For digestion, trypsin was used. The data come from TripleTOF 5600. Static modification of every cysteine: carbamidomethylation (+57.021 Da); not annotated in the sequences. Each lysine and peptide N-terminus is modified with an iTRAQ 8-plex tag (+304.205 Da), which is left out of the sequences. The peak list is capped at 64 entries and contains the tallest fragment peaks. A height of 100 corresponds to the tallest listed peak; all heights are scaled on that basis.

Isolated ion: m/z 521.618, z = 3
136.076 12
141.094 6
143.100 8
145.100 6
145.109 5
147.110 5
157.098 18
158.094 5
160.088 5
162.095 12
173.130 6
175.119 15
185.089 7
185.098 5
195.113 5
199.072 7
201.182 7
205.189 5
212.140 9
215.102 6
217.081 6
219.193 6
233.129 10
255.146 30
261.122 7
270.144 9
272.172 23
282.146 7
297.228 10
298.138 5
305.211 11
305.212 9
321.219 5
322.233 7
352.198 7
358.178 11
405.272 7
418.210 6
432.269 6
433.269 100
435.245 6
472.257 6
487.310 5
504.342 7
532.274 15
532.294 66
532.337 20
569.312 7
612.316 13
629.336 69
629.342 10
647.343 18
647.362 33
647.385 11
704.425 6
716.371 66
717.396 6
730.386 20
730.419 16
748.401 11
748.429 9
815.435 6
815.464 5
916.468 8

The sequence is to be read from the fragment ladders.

The precursor, m/z 521.618 with charge state 3+, has neutral mass 1561.832 Da.

y ions, from the C-terminus, starting at water plus a proton (19.018):
y1 175.119: +156.101 = R
y2 272.172: +97.053 = P
y4 532.294: +260.122 = a mass that would fit L/I + M(+15.99), or P + Y
y5 629.342: +97.048 = P
y6 716.371: +87.029 = S
y7 815.435: +99.064 = V
Going from the last y ion to the whole peptide (MH+): 747.40 = residues not identified by this step

b series, N-terminal residue first, counted from a proton (1.007):
b1 433.269: +432.262 = Q with the terminal +304.21
b2 532.337: +99.068 = V
b3 647.362: +115.025 = D
b4 748.401: +101.039 = T

Together the steps give QVDTVSP[260.122 Da]PR, with each open stretch written as its mass.

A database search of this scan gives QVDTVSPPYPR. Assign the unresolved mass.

260.122 Da is PY, whose residues add up to 260.116.
The whole peptide comes to 1561.841 Da, against 1561.832 measured.

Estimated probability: 0.99
Interpreted peaks:
175.119	y1+
272.172	y2+
532.294	y4+
629.342	y5+
716.371	y6+
815.435	y7+
433.269	b1+
532.337	b2+
647.362	b3+
748.401	b4+
158.094	y1-NH3+
255.146	y2-NH3+
418.210	y3-NH3+
612.316	y5-NH3+
405.272	a1+
504.342	a2+
195.113	internal PP
199.072	internal DT-H2O
215.102	internal VD
217.081	internal DT
233.129	internal PY-CO
261.122	internal PY
282.146	internal SPP
358.178	internal PPY
136.076	Y immonium
305.212	tag ion